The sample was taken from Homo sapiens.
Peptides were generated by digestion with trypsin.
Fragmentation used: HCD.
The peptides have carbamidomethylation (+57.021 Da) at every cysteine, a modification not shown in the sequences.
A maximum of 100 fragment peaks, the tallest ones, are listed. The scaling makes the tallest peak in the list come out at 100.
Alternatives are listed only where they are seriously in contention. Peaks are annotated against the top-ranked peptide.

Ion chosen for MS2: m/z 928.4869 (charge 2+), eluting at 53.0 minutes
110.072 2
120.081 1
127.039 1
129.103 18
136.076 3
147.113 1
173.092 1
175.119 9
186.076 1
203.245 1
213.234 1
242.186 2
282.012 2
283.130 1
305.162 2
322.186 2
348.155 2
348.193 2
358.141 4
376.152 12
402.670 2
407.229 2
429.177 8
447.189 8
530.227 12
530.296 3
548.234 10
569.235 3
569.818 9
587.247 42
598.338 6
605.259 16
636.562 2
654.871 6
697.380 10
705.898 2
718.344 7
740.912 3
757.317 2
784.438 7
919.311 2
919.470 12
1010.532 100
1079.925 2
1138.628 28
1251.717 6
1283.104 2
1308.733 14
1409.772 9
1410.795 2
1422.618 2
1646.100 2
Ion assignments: y1 +R at 175.119; y2 +F at 322.186; y4 +YL at 598.338; y6 +SV at 784.438; y8 +PE at 1010.532; y9 +K at 1138.628; y9^2+ at 569.818; y10 +L at 1251.717; y11 +G at 1308.733; y11^2+ at 654.871; y12 +T at 1409.772; y13^2+ +A at 740.912; b3 +(pyro)-QYT at 376.152; b4 +A at 447.189; b5 +T at 548.234; b6 +G at 605.259; b7 +L at 718.344; y2-NH3 at 305.162; b3-H2O at 358.141; b4-H2O at 429.177; b5-H2O at 530.227; b6-H2O at 587.247; a3 at 348.155; TA internal at 173.092; LK internal at 242.186; Imm-F at 120.081; Imm-Y at 136.076
Sequences that fit:
1) (pyro)-QYTATGLKPESVYLFR [high]
Molecular formula: C87H130N20O25
Calculated mass: 1854.9516 Da
Error: +4.1 ppm
Share of listed intensity explained: 80%
Bond coverage: 10 of 15
Species: Homo sapiens
Order not fixed by the main ion series: Q1-T3, P9-E10, S11-V12, Y13-L14